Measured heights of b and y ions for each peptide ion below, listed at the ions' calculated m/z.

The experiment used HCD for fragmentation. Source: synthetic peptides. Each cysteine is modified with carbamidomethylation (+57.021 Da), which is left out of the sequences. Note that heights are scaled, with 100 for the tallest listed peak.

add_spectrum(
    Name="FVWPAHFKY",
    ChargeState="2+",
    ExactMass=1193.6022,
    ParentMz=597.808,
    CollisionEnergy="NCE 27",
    ms2=[
    (182.081, 11, "y1"),
    (247.144, 39, "b2"),
    (310.176, 7, "y2"),
    (381.700, 8, "y6++"),
    (433.223, 10, "b3"),
    (443.224, 1, "b7++"),
    (474.740, 70, "y7++"),
    (507.271, 1, "b8++"),
    (524.274, 4, "y8++"),
    (530.276, 2, "b4"),
    (594.303, 12, "y4"),
    (601.313, 1, "b5"),
    (665.341, 8, "y5"),
    (738.372, 3, "b6"),
    (762.393, 100, "y6"),
    (885.441, 3, "b7"),
    (948.473, 74, "y7"),
    (1013.536, 2, "b8"),
    (1047.541, 3, "y8")
]
)

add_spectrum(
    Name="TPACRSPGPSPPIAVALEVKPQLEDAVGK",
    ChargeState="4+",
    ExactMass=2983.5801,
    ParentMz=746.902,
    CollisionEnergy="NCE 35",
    ms2=[
    (147.113, 25, "y1"),
    (152.105, 2, "y3++"),
    (199.108, 24, "b2"),
    (204.134, 60, "y2"),
    (270.145, 13, "b3"),
    (303.203, 18, "y3"),
    (337.158, 3, "b6++"),
    (374.240, 24, "y4"),
    (414.195, 8, "b8++"),
    (462.721, 3, "b9++"),
    (478.756, 16, "y9++"),
    (489.267, 16, "y5"),
    (506.237, 15, "b10++"),
    (542.803, 10, "y10++"),
    (554.764, 15, "b11++"),
    (586.277, 11, "b5"),
    (592.338, 4, "y11++"),
    (603.290, 14, "b12++"),
    (618.309, 14, "y6"),
    (658.714, 7, "y19+++"),
    (659.832, 14, "b13++"),
    (673.309, 11, "b6"),
    (695.351, 28, "b14++"),
    (713.401, 9, "y13++"),
    (731.393, 16, "y7"),
    (744.885, 6, "b15++"),
    (748.920, 9, "y14++"),
    (780.404, 7, "b16++"),
    (798.454, 4, "y15++"),
    (827.383, 38, "b8"),
    (833.972, 14, "y16++"),
    (859.452, 6, "y8"),
    (924.436, 4, "b9"),
    (939.041, 5, "y18++"),
    (956.505, 100, "y9"),
    (987.567, 9, "y19++"),
    (1011.468, 52, "b10"),
    (1084.600, 20, "y10"),
    (1183.668, 14, "y11"),
    (1312.711, 10, "y12"),
    (1425.795, 8, "y13"),
    (1496.832, 6, "y14"),
    (1595.900, 4, "y15")
]
)

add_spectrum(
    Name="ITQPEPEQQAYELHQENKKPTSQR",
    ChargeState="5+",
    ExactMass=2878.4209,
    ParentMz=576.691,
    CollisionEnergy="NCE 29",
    ms2=[
    (175.119, 3, "y1"),
    (215.139, 12, "b2"),
    (294.659, 14, "y5++"),
    (343.198, 23, "b3"),
    (358.706, 8, "y6++"),
    (390.210, 2, "y3"),
    (422.754, 2, "y7++"),
    (440.250, 16, "b4"),
    (451.573, 5, "y11+++"),
    (479.775, 4, "y8++"),
    (489.267, 15, "y12+++"),
    (491.257, 6, "y4"),
    (532.281, 12, "y13+++"),
    (544.296, 5, "y9++"),
    (569.293, 49, "b5"),
    (586.636, 49, "y14+++"),
    (588.310, 100, "y5"),
    (608.326, 13, "y10++"),
    (610.315, 81, "y15+++"),
    (653.001, 24, "y16+++"),
    (666.346, 4, "b6"),
    (676.855, 38, "y11++"),
    (695.687, 10, "y17+++"),
    (716.405, 9, "y6"),
    (722.015, 2, "b18+++"),
    (733.397, 24, "y12++"),
    (738.701, 3, "y18+++"),
    (771.052, 59, "y19+++"),
    (795.388, 12, "b7"),
    (797.918, 21, "y13++"),
    (846.417, 5, "y21+++"),
    (879.450, 22, "y14++"),
    (914.969, 15, "y15++"),
    (923.447, 5, "b8"),
    (958.543, 2, "y8"),
    (978.998, 5, "y16++"),
    (1043.027, 2, "y17++"),
    (1087.585, 2, "y9"),
    (1107.549, 3, "y18++"),
    (1156.075, 3, "y19++"),
    (1215.644, 2, "y10")
]
)

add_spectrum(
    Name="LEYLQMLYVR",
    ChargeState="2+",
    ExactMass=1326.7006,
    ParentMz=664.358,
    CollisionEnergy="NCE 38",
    ms2=[
    (175.119, 32, "y1"),
    (243.134, 100, "b2"),
    (274.187, 12, "y2"),
    (405.221, 15, "y6++"),
    (406.197, 20, "b3"),
    (437.251, 28, "y3"),
    (550.335, 33, "y4"),
    (681.375, 63, "y5"),
    (778.380, 1, "b6"),
    (809.434, 99, "y6"),
    (922.518, 64, "y7"),
    (1085.581, 85, "y8"),
    (1214.624, 17, "y9")
]
)

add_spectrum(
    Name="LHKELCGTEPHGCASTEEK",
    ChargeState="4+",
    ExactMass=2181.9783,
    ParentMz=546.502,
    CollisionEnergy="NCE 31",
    ms2=[
    (147.113, 47, "y1"),
    (251.150, 38, "b2"),
    (276.155, 26, "y2"),
    (509.717, 19, "y9++"),
    (534.761, 21, "b9++"),
    (558.243, 100, "y10++"),
    (559.240, 14, "y15+++"),
    (583.287, 16, "b10++"),
    (644.952, 27, "y17+++"),
    (690.639, 55, "y18+++"),
    (701.799, 56, "y13++"),
    (781.814, 19, "y14++"),
    (824.345, 14, "y7"),
    (839.377, 17, "b15++"),
    (881.367, 48, "y8")
]
)

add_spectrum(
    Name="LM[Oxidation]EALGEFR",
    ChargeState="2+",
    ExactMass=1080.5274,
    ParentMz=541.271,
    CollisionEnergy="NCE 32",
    ms2=[
    (175.119, 7, "y1"),
    (261.127, 20, "b2"),
    (322.187, 24, "y2"),
    (390.169, 13, "b3"),
    (451.230, 2, "y3"),
    (461.206, 8, "b4"),
    (484.729, 6, "y8++"),
    (508.251, 37, "y4"),
    (574.291, 1, "b5"),
    (621.336, 32, "y5"),
    (631.312, 3, "b6"),
    (692.373, 39, "y6"),
    (821.415, 100, "y7"),
    (968.451, 8, "y8")
]
)

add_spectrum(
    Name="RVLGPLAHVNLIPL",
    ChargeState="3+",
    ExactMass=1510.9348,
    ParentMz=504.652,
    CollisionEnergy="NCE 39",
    ms2=[
    (132.102, 1, "y1"),
    (229.155, 100, "y2"),
    (256.177, 1, "b2"),
    (262.171, 1, "b5++"),
    (318.713, 1, "b6++"),
    (354.232, 3, "b7++"),
    (369.261, 1, "b3"),
    (422.761, 79, "b8++"),
    (426.282, 3, "b4"),
    (472.295, 29, "b9++"),
    (529.317, 88, "b10++"),
    (585.859, 14, "b11++"),
    (636.419, 8, "b6"),
    (707.456, 62, "b7"),
    (844.515, 9, "b8"),
    (943.584, 1, "b9"),
    (1057.626, 1, "b10")
]
)

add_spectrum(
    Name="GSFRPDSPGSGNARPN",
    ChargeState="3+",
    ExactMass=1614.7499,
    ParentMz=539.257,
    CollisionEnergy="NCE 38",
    ms2=[
    (133.061, 10, "y1"),
    (145.061, 14, "b2"),
    (230.114, 40, "y2"),
    (286.151, 2, "y5++"),
    (292.129, 1, "b3"),
    (314.662, 1, "y6++"),
    (374.175, 10, "b7++"),
    (386.215, 16, "y3"),
    (422.701, 4, "b8++"),
    (435.215, 22, "y9++"),
    (448.230, 26, "b4"),
    (451.212, 9, "b9++"),
    (457.252, 44, "y4"),
    (494.728, 2, "b10++"),
    (523.239, 2, "b11++"),
    (545.283, 2, "b5"),
    (571.295, 34, "y5"),
    (628.316, 63, "y6"),
    (660.310, 100, "b6"),
    (662.821, 3, "y13++"),
    (693.829, 2, "b14++"),
    (715.348, 44, "y7"),
    (736.355, 14, "y14++"),
    (747.342, 94, "b7"),
    (772.370, 81, "y8"),
    (844.395, 1, "b8"),
    (869.422, 9, "y9"),
    (901.416, 23, "b9"),
    (956.454, 2, "y10"),
    (988.448, 3, "b10"),
    (1045.470, 3, "b11")
]
)

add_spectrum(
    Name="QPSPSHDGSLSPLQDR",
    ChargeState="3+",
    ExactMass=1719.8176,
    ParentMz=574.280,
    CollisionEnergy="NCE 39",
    ms2=[
    (175.119, 54, "y1"),
    (226.119, 2, "b2"),
    (290.146, 7, "y2"),
    (313.151, 1, "b3"),
    (314.674, 18, "y5++"),
    (418.204, 35, "y3"),
    (497.235, 2, "b5"),
    (531.289, 44, "y4"),
    (628.341, 100, "y5"),
    (715.373, 49, "y6"),
    (806.343, 2, "b8"),
    (828.457, 9, "y7"),
    (915.489, 6, "y8"),
    (972.511, 14, "y9"),
    (1087.538, 9, "y10")
]
)

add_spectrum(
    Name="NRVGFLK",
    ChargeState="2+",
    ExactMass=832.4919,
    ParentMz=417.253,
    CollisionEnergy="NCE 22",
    ms2=[
    (147.113, 53, "y1"),
    (260.197, 14, "y2"),
    (271.151, 5, "b2"),
    (344.200, 1, "b6++"),
    (370.220, 2, "b3"),
    (427.241, 4, "b4"),
    (464.287, 2, "y4"),
    (563.355, 9, "y5"),
    (574.310, 57, "b5"),
    (687.394, 100, "b6")
]
)